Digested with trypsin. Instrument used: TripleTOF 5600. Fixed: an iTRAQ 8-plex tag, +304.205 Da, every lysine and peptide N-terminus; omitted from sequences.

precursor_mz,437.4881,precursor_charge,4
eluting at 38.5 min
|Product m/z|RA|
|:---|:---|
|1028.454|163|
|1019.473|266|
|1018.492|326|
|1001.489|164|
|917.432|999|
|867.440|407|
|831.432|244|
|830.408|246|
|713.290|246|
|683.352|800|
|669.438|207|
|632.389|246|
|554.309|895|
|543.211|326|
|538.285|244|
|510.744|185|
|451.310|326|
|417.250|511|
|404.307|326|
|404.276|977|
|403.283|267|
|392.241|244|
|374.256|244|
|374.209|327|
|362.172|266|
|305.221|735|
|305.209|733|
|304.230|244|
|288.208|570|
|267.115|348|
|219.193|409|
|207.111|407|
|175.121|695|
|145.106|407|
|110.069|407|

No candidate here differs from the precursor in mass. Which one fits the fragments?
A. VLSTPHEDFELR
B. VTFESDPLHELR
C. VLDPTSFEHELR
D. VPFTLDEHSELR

(C)
Looking at matched b and y ions, we get 4 for A, 5 for B, 10 for C and 4 for D.

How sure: 99%
Annotation:
m/z 110.069: H immonium
m/z 175.121: y1
m/z 288.208: y2
m/z 305.209: intact tag
m/z 404.276: b1
m/z 417.250: y3
m/z 554.309: y4
m/z 632.389: b3
m/z 683.352: y5
m/z 830.408: y6
m/z 917.432: y7
m/z 1001.489: y8-NH3
m/z 1018.492: y8